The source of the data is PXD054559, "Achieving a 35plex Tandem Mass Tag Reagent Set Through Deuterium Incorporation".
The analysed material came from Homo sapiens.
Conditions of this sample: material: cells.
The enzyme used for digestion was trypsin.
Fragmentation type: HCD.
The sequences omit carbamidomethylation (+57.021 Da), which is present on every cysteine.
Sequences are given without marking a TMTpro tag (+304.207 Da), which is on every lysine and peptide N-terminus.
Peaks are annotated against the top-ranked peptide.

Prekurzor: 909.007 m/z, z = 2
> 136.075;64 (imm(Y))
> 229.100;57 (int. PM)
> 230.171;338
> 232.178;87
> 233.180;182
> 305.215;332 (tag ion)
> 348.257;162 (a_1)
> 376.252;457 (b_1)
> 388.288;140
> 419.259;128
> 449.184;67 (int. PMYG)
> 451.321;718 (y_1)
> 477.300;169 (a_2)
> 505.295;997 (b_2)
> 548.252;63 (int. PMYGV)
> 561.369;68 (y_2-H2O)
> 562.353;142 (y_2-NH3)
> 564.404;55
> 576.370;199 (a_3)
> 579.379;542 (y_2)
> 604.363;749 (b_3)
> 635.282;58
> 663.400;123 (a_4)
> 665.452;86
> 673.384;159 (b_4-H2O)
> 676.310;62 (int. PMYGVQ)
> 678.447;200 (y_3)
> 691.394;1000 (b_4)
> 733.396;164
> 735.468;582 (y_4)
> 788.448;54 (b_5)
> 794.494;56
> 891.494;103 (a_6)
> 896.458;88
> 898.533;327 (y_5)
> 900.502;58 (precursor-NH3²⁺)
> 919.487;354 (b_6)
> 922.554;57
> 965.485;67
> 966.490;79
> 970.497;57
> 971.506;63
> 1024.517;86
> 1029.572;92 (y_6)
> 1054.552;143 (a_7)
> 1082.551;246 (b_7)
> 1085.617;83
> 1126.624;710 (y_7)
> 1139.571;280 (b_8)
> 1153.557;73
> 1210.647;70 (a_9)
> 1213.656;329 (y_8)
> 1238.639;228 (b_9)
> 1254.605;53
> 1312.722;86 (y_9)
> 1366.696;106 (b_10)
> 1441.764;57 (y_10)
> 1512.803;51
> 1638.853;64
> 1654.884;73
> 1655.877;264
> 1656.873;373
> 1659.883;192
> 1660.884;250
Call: AEVSPMYGVQK (99%)
Modifications: only the fixed ones
Formula: C69[13C]14H135N15[15N]4O23S
Monoisotopic mass: 1816.0050 Da
Matched intensity: 76%
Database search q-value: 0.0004
From protein: Growth hormone-inducible transmembrane protein (GHITM, Q9H3K2)
Residues: 302-312
Order not shown by the fragments: none